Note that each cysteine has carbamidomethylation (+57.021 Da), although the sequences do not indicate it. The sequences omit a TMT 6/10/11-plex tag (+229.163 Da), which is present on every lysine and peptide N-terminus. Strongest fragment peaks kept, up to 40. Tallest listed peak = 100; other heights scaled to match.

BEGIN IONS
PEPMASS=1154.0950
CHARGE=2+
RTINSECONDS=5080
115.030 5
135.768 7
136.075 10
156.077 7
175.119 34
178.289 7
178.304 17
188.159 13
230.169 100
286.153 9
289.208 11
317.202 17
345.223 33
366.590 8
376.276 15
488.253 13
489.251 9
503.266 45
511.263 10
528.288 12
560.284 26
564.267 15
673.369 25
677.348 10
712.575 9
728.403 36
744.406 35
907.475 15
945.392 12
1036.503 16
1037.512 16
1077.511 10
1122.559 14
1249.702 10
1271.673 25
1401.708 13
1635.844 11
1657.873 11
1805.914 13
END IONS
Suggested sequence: SADGLAYEPALFDLSPQQR (99%)
Modifications: only the fixed ones
Molecular formula: C100[13C]4H160N25[15N]O33
Calculated monoisotopic mass: 2306.1746 Da
Error: +0.4 ppm
Backbone bonds with an ion: 10 of 18
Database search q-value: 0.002
Protein match: Endoplasmic reticulum-Golgi intermediate compartment protein 2 (Ergic2, Q9CR89)
Position in protein: 103-121
Peak labels:
imm Y	136.08
y1	175.12
tag ion	230.17
y2-NH3	286.15
a1	289.21
b1	317.20
b3	503.27
y4-NH3	511.26
y4	528.29
b4	560.28
b5	673.37
y6	728.40
b6	744.41
b7	907.48
b8	1036.50
b8 iso1	1037.51
y11	1271.67

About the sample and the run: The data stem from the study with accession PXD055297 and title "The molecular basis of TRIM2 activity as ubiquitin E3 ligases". Species listed for the study: Homo sapiens and Mus musculus. The study identifies ubiquitination substrates of the E3 ligase TRIM2 with ubiquitin-specific proximity labelling and TMT proteomics in transfected HEK293-T cells, maps TMEM106B ubiquitination sites and interactors, and profiles the full proteome of wild type versus TRIM2/TRIM3 double knockout mouse stem cell-derived neurons. Experimental condition: method: TMT isobaric labelling, high pH reversed-phase fractionation, nanoLC-MS/MS DDA; fraction: fraction 11. Peptides were generated by digestion with trypsin. Fragmentation technique: HCD.